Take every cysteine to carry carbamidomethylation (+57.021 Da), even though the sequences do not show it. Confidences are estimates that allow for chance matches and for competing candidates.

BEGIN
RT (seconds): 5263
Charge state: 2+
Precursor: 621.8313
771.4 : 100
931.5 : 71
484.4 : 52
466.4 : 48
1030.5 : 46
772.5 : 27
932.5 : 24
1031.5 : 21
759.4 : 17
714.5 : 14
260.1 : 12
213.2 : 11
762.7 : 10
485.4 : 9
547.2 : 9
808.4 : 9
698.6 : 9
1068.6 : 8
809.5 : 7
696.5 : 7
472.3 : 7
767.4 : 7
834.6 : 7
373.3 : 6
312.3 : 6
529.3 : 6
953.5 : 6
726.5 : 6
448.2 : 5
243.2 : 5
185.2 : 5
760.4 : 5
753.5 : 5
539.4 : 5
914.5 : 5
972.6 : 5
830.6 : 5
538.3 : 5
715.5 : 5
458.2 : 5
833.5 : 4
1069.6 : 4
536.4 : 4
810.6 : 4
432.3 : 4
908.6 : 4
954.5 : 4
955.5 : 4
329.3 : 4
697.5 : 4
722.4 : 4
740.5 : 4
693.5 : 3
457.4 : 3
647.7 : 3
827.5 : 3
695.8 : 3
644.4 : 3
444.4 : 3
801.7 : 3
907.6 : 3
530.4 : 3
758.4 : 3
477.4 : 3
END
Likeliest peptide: VIVCGDDPLVR (prob. 85%); else VIVCGDDPIVR (prob. 15%)
PTMs: only the fixed ones
Chemical formula: C53H91N15O17S
Theoretical neutral mass: 1241.6438 Da
Share of listed intensity explained: 72%
Bond coverage: 7 of 10
Neutral mass: 1241.648 Da
Explained peaks, taking the likeliest candidate: y4 at 484.4; y6 at 714.5; y7 at 771.4; y8 at 931.5; y9 at 1030.5; b2 at 213.2; b3 at 312.3; b4 at 472.3; b5 at 529.3; b6 at 644.4; b7 at 759.4; b10 at 1068.6; y6-H2O at 696.5; y8-NH3 at 914.5; a2 at 185.2; a4 at 444.4; y4-H2O or y8++ at 466.4; y4 13C at 485.4; y6-H2O 13C at 697.5; y6 13C at 715.5; b7 13C at 760.4; y7 13C at 772.5; y8 13C at 932.5; y9 13C at 1031.5; b10 13C at 1069.6

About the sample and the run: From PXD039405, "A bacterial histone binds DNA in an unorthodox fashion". Proteolysis: trypsin. The experiment used CID for fragmentation. Fragment masses are of low resolution, good to about 0.5 m/z.